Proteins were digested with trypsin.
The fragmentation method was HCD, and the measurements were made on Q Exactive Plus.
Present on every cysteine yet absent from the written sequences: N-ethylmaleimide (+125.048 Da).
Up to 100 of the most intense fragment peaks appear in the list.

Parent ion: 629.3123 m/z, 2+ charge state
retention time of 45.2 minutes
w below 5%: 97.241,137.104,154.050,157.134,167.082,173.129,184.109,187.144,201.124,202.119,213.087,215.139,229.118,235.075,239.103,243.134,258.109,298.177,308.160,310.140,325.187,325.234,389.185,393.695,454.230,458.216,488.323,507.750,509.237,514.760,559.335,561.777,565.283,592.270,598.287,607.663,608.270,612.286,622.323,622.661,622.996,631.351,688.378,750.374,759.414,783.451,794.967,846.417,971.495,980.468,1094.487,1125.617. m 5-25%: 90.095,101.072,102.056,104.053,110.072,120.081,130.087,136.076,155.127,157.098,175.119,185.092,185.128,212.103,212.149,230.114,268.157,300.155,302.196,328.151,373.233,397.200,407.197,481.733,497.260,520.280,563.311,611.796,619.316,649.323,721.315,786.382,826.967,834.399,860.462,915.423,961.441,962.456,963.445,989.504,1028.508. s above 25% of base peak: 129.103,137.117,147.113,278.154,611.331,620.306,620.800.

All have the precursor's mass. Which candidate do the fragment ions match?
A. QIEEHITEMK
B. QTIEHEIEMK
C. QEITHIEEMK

It's B: QTIEHEIEMK. b and y ion matches: 6 for A, 14 for B and 9 for C.

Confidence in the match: 0.99
Peak assignments: 147.113 y1, 278.154 y2, 407.197 y3, 520.280 y4, 649.323 y5, 786.382 y6, 393.695 y6++, 915.423 y7, 458.216 y7++, 1028.508 y8, 514.760 y8++, 565.283 y9++, 230.114 b2, 980.468 b8, 129.103 y1-H2O, 130.087 y1-NH3, 389.185 y3-H2O, 212.103 b2-H2O, 213.087 b2-NH3, 325.187 b3-H2O, 454.230 b4-H2O, 592.270 b5-NH3, 721.315 b6-NH3, 834.399 b7-NH3, 962.456 b8-H2O, 963.445 b8-NH3, 481.733 b8-H2O++, 1094.487 b9-NH3, 101.072 a1, 202.119 a2, 620.306 prec-H2O++, 620.800 prec-NH3++, 187.144 internal TI-CO, 215.139 internal TI, 243.134 internal IE, 509.237 internal IEHE, 102.056 immonium E, 104.053 immonium M, 110.072 immonium H